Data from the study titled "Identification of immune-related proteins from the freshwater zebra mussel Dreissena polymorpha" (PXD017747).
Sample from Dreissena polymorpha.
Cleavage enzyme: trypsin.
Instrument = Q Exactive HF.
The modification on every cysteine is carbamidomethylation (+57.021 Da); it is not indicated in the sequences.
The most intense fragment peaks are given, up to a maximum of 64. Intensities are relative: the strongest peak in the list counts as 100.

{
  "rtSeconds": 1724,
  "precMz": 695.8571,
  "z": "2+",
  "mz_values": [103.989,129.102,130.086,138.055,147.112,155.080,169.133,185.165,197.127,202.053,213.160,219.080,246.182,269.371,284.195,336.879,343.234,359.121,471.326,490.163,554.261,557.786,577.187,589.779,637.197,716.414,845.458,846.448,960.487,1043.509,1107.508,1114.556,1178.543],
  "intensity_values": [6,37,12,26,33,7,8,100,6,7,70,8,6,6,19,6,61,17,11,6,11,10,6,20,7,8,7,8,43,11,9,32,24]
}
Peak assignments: 129.102 is y_1-H2O, 130.086 is y_1-NH3, 147.112 is y_1, 169.133 is PV-CO internal, 185.165 is a_2, 197.127 is PV internal, 213.160 is b_2, 219.080 is AM(ox) internal, 246.182 is y_2, 284.195 is b_3, 343.234 is y_3, 359.121 is DEN internal, 471.326 is y_4, 490.163 is DENM internal, 554.261 is y_9 2+, 589.779 is y_10 2+, 716.414 is y_6, 845.458 is y_7, 960.487 is y_8, 1107.508 is y_9, 1114.556 is y_10-CH4SO, 1178.543 is y_10
Candidate sequences:
#1 VLAM(ox)DENMKPVK, 0.99
Modified residues: oxidation on M4 | Chemical formula: C59H103N15O19S2 | Precursor mass error: +0.0 ppm | Share of listed intensity explained: 85% | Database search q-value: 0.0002 | Source protein: NTR domain-containing protein (DPMN_172131, A0A9D4E2J1) | Protein's organism: Dreissena polymorpha | Measured neutral mass: 1389.700 Da | Order taken from the database: V1-L2, N7-M8